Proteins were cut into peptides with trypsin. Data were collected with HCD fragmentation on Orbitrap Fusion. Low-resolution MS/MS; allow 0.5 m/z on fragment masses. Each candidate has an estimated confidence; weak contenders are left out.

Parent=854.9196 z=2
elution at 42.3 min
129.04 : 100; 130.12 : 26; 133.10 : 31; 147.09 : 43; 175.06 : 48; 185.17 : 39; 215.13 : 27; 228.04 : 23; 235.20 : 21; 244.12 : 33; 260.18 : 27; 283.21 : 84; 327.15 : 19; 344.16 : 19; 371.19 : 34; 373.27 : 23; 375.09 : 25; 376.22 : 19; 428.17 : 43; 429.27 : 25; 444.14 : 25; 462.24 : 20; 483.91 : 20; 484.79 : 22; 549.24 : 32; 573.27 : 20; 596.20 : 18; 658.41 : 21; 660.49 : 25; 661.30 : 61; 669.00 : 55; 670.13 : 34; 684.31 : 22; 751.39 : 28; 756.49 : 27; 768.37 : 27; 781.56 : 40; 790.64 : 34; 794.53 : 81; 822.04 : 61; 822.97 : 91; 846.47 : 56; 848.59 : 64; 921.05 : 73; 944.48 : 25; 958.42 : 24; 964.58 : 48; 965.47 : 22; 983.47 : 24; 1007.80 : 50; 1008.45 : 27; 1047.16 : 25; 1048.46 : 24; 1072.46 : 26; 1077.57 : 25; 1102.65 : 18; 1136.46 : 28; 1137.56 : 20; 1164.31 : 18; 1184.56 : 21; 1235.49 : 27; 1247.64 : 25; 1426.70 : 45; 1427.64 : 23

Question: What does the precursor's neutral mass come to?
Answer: 1707.825 Da, found by subtracting 1.00728 from the m/z and multiplying the difference by 2.

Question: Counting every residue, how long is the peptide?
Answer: Residues: 16.

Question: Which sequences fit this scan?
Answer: ENERFLGDSAAGMAIK (secure, 99%)

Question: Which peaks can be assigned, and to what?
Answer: 147.09 (y1) | 260.18 (y2) | 462.24 (y4) | 661.30 (y7) | 375.09 (y8(2+)) | 669.00 (y13(2+)) | 790.64 (y15(2+)) | 244.12 (b2) | 373.27 (b3) | 1048.46 (b9) | 1247.64 (b12) | 129.04 (y1-H2O) | 444.14 (y4-H2O) | 573.27 (y6-NH3) | 658.41 (b5-H2O) | 944.48 (b8-NH3)

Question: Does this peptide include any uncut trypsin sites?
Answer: Uncut after R4; total 1.

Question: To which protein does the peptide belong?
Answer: Hypoxia up-regulated protein 1 (Hyou1, Q9JKR6), residues 76 to 91.